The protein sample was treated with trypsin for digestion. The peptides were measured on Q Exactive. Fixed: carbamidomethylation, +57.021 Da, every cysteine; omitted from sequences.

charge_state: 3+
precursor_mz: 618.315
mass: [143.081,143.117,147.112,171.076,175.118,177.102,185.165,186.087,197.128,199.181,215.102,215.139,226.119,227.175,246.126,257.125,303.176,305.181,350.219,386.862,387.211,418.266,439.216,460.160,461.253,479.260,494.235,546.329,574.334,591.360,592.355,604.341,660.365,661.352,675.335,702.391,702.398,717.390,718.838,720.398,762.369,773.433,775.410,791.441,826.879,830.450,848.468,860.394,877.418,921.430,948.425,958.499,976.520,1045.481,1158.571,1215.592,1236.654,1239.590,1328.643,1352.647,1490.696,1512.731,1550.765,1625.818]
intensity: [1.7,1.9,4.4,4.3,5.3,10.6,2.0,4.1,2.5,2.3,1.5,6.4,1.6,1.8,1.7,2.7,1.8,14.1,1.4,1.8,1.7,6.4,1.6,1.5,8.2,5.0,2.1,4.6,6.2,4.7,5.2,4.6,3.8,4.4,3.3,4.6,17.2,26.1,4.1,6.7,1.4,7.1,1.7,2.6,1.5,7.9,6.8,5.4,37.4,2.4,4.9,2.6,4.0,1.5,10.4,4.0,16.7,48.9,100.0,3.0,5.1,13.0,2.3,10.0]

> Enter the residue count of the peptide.
17 amino acid residues.

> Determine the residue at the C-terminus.
Residue: lysine (K).

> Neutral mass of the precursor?
Neutral mass: 1851.923 Da; formula: (m/z − 1.00728) × 3.

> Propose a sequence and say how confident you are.
EIVHIQAGQCGNQIGTK
Estimated probability: 0.99

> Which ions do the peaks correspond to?
y1+ = 147.112; a2+ = 215.139; int. QAG = 257.125; y3+ = 305.181; int. IVH = 350.219; y4+ = 418.266; y8++ = 439.216; int. QCGN = 460.160; b4-H2O+ = 461.253; b4+ = 479.260; y9-H2O++ = 494.235; y5+ = 546.329; b5-H2O+ = 574.334; b5+ = 592.355; y6+ = 660.365; b6-H2O+ = 702.391; y7+ = 717.390; b6+ = 720.398; b7-H2O+ = 773.433; b7+ = 791.441; b8-H2O+ = 830.450; b8+ = 848.468; y8-NH3+ = 860.394; y8+ = 877.418; b9-H2O+ = 958.499; b9+ = 976.520; y10-NH3+ = 1045.481

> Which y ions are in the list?
y1, y3, y4, y5, y6, y7 and y8.

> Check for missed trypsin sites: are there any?
No missed sites.

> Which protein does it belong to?
Tubulin beta-6 chain (TUBB6, Q9BUF5), residues 3 to 19.

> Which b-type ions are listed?
b4, b5, b6, b7, b8 and b9.